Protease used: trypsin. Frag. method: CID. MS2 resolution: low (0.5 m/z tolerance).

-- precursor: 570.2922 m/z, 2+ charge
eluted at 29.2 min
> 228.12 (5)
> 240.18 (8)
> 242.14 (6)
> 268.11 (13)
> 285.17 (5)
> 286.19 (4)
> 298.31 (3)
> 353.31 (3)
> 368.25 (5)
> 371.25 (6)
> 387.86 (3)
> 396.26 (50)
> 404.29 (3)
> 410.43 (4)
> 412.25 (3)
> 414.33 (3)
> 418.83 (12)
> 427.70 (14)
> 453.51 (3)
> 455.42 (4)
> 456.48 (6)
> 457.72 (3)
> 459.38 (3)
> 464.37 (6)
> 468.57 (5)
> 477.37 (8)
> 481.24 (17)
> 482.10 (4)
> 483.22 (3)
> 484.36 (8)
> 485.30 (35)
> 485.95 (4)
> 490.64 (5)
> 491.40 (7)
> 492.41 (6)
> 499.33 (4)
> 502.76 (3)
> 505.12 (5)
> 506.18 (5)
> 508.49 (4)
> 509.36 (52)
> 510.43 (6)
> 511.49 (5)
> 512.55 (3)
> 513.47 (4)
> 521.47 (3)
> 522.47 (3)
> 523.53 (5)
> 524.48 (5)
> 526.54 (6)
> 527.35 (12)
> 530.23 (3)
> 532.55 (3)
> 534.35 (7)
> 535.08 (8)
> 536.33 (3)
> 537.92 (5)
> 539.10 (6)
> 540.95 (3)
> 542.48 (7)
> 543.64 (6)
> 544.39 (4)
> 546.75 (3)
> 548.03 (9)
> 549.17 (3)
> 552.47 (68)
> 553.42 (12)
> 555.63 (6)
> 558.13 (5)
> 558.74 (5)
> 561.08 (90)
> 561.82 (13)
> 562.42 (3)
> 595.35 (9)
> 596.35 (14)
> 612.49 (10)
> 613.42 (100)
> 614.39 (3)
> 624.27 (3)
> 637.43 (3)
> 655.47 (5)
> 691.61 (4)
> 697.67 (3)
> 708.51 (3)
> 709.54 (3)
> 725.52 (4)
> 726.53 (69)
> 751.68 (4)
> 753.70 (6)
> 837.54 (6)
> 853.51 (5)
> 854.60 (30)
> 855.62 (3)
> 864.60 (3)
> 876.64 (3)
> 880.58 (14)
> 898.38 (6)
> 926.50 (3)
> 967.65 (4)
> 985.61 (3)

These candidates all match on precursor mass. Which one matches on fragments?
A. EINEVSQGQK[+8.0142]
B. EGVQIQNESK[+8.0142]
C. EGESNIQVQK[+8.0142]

Answer: B, EGVQIQNESK[+8.0142]. b and y ions with a match: 5 for A, 15 for B and 5 for C.

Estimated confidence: 99%
What each peak is: y5 = 613.42 | parent-18(2+) = 561.08 | y6 = 726.53 | b5-18 = 509.36 | b4-18 = 396.26 | y4 = 485.30 | y7 = 854.60 | y7(2+) = 427.70 | b8-18 = 880.58 | y5-17 = 596.35 | b3-18 = 268.11 | y7-18(2+) = 418.83 | b5 = 527.35 | y5-18 = 595.35 | y8(2+) = 477.37 | y7-17 = 837.54 | y3 = 371.25 | b6 = 655.47 | b6-18 = 637.43 | y5+i = 614.39 | b4 = 414.33 | b9 = 985.61 | y6-18 = 708.51 | y7+i = 855.62 | y3-18 = 353.31